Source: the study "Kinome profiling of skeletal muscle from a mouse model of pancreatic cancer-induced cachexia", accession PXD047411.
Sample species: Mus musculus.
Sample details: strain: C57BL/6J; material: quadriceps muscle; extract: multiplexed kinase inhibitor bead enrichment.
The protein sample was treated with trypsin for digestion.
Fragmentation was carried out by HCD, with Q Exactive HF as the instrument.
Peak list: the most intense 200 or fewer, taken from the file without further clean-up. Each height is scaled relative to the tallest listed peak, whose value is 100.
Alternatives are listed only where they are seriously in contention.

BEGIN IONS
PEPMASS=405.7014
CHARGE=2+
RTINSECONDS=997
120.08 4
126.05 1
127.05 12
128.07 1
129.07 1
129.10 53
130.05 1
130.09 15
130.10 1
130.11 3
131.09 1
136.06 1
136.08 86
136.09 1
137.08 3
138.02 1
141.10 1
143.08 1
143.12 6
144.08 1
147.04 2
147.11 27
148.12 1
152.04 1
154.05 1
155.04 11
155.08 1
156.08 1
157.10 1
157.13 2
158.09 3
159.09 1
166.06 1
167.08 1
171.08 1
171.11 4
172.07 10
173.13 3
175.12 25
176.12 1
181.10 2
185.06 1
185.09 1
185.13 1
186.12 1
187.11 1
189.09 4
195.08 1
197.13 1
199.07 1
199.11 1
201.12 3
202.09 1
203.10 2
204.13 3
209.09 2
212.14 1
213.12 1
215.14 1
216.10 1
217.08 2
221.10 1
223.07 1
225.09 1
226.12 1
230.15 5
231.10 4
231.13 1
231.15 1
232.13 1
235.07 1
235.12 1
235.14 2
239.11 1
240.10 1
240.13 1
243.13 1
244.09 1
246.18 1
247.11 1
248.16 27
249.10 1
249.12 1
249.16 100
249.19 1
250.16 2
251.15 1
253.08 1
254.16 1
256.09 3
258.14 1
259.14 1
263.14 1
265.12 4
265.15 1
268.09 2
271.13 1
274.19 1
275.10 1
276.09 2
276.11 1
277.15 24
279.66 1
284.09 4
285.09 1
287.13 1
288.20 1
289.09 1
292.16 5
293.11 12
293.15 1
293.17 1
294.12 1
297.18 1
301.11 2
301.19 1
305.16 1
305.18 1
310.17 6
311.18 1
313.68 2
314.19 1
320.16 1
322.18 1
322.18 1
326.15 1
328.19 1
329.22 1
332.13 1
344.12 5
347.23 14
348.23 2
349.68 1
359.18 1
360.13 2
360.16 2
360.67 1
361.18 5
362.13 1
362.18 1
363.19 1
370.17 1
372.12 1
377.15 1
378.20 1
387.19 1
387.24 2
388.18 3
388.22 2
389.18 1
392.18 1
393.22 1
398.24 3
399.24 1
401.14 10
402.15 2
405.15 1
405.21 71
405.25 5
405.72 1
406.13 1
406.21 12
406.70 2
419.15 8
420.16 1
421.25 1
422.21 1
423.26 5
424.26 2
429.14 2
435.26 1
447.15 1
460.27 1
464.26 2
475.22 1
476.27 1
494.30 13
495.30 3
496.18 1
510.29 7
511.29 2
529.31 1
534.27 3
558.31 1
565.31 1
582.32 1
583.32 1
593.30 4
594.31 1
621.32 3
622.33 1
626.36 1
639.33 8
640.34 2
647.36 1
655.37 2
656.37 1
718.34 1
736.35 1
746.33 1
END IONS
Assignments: y1 147.11, y2 248.16, y3 347.23, y4 510.29, y5 639.33, b2 172.07, b3 301.11, y1-H2O 129.10, y1-NH3 130.09, y2-H2O 230.15, y2-NH3 231.13, y3-H2O 329.22, y5-H2O 621.32, y6-NH3 736.35, b2-NH3 155.04, b3-NH3 284.09, b4-NH3 447.15, a2 144.08, internal-EYV 392.18, imm Y 136.08, y1-NH3+i 131.09, imm Y+i 137.08, y1+i 148.12, b3-NH3+i 285.09, y3+i 348.23, y4+i 511.29, y5-H2O+i 622.33, y5+i 640.34
Assignment: GNEYVTK - near certain, 98%
Modifications: none; Calculated mass: 809.3919 Da; Matched intensity: 35%; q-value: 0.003; Neutral mass: 809.388 Da; Cleavage: one end was not made by the enzyme; Order not shown by the fragments: G1-N2